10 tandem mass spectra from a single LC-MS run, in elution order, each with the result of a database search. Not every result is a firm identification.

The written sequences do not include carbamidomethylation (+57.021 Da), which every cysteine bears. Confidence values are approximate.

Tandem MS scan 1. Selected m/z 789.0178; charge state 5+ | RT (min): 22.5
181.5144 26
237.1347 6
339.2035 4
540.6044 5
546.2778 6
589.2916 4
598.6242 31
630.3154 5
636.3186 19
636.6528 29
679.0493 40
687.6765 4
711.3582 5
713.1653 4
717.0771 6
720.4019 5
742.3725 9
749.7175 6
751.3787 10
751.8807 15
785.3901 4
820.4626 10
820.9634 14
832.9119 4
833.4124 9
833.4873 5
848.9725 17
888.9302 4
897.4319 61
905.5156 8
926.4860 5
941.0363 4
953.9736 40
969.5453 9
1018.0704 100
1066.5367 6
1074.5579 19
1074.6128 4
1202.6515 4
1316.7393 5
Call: HVSDKRGTQGPPPGSYELPGALGPQVIKPSSPSFSLPR - 90%
Fragment assignments: 237.1347 is b2 | 339.2035 is int LPGA | 598.6242 is b17³⁺ | 636.3186 is b18³⁺ | 636.6528 is b18³⁺ iso1 | 679.0493 is y20³⁺ | 687.6765 is b20³⁺ | 711.3582 is b21³⁺ | 742.3725 is b15-H2O²⁺ | 751.3787 is b15²⁺ | 751.8807 is b15²⁺ iso1 | 820.4626 is y15²⁺ | 820.9634 is y15²⁺ iso1 | 832.9119 is b16²⁺ | 833.4124 is b16²⁺ iso1 | 848.9725 is y16²⁺ | 897.4319 is b17²⁺ | 905.5156 is y17²⁺ | 941.0363 is y18²⁺ | 953.9736 is b18²⁺ | 969.5453 is y19²⁺ | 1018.0704 is y20²⁺ | 1066.5367 is b10 | 1074.5579 is y10 | 1074.6128 is y21²⁺ | 1202.6515 is y11

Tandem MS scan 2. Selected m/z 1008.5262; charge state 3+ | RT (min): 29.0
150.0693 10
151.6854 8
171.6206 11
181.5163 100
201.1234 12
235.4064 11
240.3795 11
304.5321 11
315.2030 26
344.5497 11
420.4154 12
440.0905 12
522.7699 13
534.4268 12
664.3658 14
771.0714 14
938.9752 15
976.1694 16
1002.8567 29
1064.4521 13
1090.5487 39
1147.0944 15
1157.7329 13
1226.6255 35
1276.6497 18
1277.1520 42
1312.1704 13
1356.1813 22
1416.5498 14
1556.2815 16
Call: VTLSATGTITTTPATVDDCNKIVTFTPAK - 90%
Fragment assignments: 201.1234 is b2 | 315.2030 is y3 | 664.3658 is y6 | 938.9752 is y17²⁺ | 1002.8567 is parent-NH3³⁺ | 1090.5487 is y20²⁺ | 1147.0944 is y21²⁺ | 1276.6497 is y24²⁺ | 1277.1520 is y24²⁺ iso1 | 1312.1704 is y25²⁺

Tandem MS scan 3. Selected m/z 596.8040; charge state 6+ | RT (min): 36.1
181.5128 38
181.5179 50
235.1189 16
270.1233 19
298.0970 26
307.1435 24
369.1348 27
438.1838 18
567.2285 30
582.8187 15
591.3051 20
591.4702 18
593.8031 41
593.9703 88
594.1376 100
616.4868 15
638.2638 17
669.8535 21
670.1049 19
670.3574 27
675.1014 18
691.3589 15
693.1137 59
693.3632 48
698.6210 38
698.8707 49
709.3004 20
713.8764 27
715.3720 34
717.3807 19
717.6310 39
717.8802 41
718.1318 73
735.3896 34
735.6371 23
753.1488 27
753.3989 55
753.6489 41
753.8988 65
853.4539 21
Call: CHAPTFAPHTTVLAAIERPREEVLAVAAEMCK - 90%
Fragment assignments: 298.0970 is b2 | 307.1435 is y2 | 369.1348 is b3 | 438.1838 is y3 | 567.2285 is b5 | 593.8031 is parent-H2O⁶⁺ | 593.9703 is parent-NH3⁶⁺ | 594.1376 is parent-NH3⁶⁺ iso1 | 638.2638 is y5 | 691.3589 is y18³⁺ | 709.3004 is y6

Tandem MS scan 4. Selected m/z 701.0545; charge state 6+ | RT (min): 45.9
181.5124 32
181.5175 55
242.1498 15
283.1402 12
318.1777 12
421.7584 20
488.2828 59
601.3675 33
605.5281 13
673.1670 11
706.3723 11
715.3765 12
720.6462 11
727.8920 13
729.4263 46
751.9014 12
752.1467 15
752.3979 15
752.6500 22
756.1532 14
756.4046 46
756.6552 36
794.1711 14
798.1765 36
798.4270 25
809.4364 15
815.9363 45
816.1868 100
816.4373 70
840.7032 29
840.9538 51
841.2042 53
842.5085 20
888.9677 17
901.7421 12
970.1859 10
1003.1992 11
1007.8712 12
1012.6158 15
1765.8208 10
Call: AKGHVEDELHITVPPVNHSYKVPVFINPAAVLQLGIGNK - 60%
Fragment assignments: 242.1498 is int AAV | 283.1402 is int NPA | 318.1777 is y3 | 421.7584 is y8²⁺ | 488.2828 is y5 | 601.3675 is y6 | 706.3723 is b13-H2O²⁺ | 715.3765 is b13²⁺ | 729.4263 is y7 | 842.5085 is y8 | 1007.8712 is b27³⁺ | 1012.6158 is y10

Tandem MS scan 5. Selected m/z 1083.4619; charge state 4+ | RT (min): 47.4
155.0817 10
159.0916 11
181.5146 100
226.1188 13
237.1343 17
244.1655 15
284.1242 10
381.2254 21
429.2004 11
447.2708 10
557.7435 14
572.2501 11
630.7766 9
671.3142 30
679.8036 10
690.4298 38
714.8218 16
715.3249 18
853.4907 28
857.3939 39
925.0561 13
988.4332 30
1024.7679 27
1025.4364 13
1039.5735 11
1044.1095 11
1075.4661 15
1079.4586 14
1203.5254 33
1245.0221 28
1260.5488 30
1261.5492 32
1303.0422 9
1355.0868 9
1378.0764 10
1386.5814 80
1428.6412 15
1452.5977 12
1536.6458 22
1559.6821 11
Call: HVETGFWMSGAGPAMPADPNDDMDDDQEM[Oxidation]QWYPIVHPK - 45% or HVETGFWMSGAGPAMPADPNDDM[Oxidation]DDDQEMQWYPIVHPK - 40%
The fragments leave the site open.
Fragment assignments for the first candidate: 155.0817 is int GP | 159.0916 is Imm-W | 226.1188 is int AGP | 237.1343 is b2 | 244.1655 is y2 | 284.1242 is int PAD | 381.2254 is y3 | 429.2004 is b7²⁺ | 447.2708 is int PIVH | 557.7435 is b10-H2O²⁺ | 630.7766 is b12²⁺ | 671.3142 is b6 | 690.4298 is y6 | 714.8218 is b14²⁺ | 715.3249 is b14²⁺ iso1 | 853.4907 is y7 | 857.3939 is b7 | 988.4332 is b8 | 1039.5735 is y8 | 1075.4661 is b9 | 1203.5254 is b11 | 1245.0221 is y20²⁺ | 1260.5488 is b12 | 1261.5492 is b12 iso1 | 1378.0764 is y23-NH3²⁺ | 1386.5814 is y23²⁺ | 1428.6412 is b14 | 1559.6821 is b15

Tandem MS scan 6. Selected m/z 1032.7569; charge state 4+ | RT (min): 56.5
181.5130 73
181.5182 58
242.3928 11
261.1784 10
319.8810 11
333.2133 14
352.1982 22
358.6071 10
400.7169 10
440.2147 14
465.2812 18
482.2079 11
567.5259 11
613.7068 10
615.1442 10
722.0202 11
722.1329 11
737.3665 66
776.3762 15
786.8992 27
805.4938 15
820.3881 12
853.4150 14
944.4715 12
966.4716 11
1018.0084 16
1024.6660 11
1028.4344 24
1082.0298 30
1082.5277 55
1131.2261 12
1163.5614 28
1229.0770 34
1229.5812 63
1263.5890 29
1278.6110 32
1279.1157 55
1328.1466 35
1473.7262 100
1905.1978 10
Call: ITHILQVGCGLGPSHQGMFEYMVVPINDMENVDIVSK - 90%
Fragment assignments: 333.2133 is y3 | 352.1982 is b3 | 440.2147 is int PIND | 465.2812 is b4 | 737.3665 is y13²⁺ | 786.8992 is y14²⁺ | 805.4938 is b7 | 1082.0298 is b20²⁺ | 1082.5277 is b20²⁺ iso1 | 1163.5614 is b21²⁺ | 1229.0770 is b22²⁺ | 1229.5812 is b22²⁺ iso1 | 1263.5890 is y11 | 1278.6110 is b23²⁺ | 1279.1157 is b23²⁺ iso1 | 1328.1466 is b24²⁺ | 1473.7262 is y13

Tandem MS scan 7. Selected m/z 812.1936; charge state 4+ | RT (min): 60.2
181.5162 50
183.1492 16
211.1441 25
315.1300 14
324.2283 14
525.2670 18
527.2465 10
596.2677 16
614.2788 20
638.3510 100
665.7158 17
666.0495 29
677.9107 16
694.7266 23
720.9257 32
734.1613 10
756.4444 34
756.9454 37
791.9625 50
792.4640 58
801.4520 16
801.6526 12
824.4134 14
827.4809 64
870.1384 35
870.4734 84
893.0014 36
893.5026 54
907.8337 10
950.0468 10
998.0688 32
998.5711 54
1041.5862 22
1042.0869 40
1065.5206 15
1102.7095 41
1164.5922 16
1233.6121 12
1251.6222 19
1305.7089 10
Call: AGADPLLPTGDGVSPLMAAASGGHPHLLQLLLR - 90%
Fragment assignments: 183.1492 is int PL-CO | 211.1441 is int PL | 315.1300 is b4 | 324.2283 is int PLL | 525.2670 is b6 | 527.2465 is int PTGDGV | 638.3510 is b7 | 665.7158 is y19³⁺ | 666.0495 is y19³⁺ iso1 | 694.7266 is y20³⁺ | 720.9257 is y13²⁺ | 756.4444 is y14²⁺ | 756.9454 is y14²⁺ iso1 | 791.9625 is y15²⁺ | 792.4640 is y15²⁺ iso1 | 827.4809 is y16²⁺ | 870.1384 is y26³⁺ | 870.4734 is y26³⁺ iso1 | 893.0014 is y17²⁺ | 893.5026 is y17²⁺ iso1 | 907.8337 is y27³⁺ | 998.0688 is y19²⁺ | 998.5711 is y19²⁺ iso1 | 1041.5862 is y20²⁺ | 1042.0869 is y20²⁺ iso1 | 1065.5206 is b12 | 1102.7095 is y9 | 1164.5922 is b13 | 1233.6121 is b14-H2O | 1251.6222 is b14

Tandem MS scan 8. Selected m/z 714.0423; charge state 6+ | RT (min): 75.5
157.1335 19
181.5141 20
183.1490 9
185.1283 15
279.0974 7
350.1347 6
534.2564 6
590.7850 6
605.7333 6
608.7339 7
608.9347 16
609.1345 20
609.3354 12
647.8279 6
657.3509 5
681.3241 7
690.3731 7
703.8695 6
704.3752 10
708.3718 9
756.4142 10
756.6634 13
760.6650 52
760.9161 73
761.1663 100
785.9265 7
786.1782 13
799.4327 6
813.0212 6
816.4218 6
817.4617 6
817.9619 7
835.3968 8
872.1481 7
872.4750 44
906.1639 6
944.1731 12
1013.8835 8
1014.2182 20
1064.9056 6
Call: ALYDAFTAAQSTPLDTPTAHFAELLLLAVEHVPVSPHAHK - 60%
Fragment assignments: 157.1335 is a2 | 185.1283 is b2 | 350.1347 is int YDA | 534.2564 is b5 | 681.3241 is b6 | 704.3752 is y13²⁺ | 760.9161 is y14²⁺ | 817.4617 is y15²⁺ | 817.9619 is y15²⁺ iso1 | 835.3968 is b8-H2O | 872.4750 is y8 | 1013.8835 is y28³⁺ | 1014.2182 is y28³⁺ iso1

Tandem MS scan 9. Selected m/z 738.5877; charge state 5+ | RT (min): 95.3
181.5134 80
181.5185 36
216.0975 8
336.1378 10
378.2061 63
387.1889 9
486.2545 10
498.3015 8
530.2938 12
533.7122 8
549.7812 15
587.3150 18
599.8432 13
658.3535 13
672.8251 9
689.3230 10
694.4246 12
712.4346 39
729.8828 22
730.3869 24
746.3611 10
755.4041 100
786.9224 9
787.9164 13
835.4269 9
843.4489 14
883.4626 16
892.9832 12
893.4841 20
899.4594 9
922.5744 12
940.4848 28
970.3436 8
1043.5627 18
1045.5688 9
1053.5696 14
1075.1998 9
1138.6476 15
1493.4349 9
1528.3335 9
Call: ERLVITPLTDICYITLSQALGMFLGGAPAGPAGTGK - 90%
Fragment assignments: 216.0975 is int SQ | 336.1378 is int GMF | 378.2061 is y9²⁺ | 498.3015 is b4 | 530.2938 is y6 | 587.3150 is y7 | 658.3535 is y8 | 694.4246 is b6-H2O | 712.4346 is b6 | 755.4041 is y9 | 787.9164 is b13²⁺ | 883.4626 is y11 | 922.5744 is b8 | 940.4848 is y12 | 1053.5696 is y13 | 1138.6476 is b10

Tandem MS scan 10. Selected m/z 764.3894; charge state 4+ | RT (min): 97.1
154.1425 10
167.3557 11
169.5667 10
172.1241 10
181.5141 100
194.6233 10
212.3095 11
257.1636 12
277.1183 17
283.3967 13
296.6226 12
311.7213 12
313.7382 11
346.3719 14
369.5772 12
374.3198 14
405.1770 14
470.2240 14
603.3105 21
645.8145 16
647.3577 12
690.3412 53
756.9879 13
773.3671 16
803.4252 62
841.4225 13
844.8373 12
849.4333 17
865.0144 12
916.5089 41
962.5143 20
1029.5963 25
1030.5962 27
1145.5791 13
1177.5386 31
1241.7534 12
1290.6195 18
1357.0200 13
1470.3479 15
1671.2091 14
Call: TDGTLGEVFEQISSSDFVILLISDAAQAK - 90%
Fragment assignments: 405.1770 is int FEQ | 470.2240 is b5-H2O | 603.3105 is y6 | 690.3412 is y7 | 773.3671 is b8 | 803.4252 is y8 | 916.5089 is y9 | 1029.5963 is y10 | 1030.5962 is y10 iso1 | 1177.5386 is b11 | 1241.7534 is y12 | 1290.6195 is b12

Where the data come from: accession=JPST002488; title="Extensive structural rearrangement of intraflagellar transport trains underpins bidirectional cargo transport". Organism: Chlamydomonas reinhardtii. Deciliated cilia cross-linked in situ with 1 mM DSSO, acetone precipitated, reduced, alkylated, digested with trypsin/LysC, C18 desalted, fractionated by Superdex 30 size exclusion chromatography; Orbitrap Eclipse LC-MS with FAIMS at several compensation voltages. Sample details: strain: CC-4422 (dhc1b-3, mt+); genotype: dhc1b-3 temperature-sensitive dynein-2 heavy chain mutant; material: cilia; treatment: 34 °C for 10 hours, in situ DSSO cross-linking; medium: Tris-acetate-phosphate (TAP); extract: DSSO cross-linked peptides, size exclusion chromatography fraction; fraction: SEC B2. Digested with trypsin. MS instrument: Orbitrap Eclipse.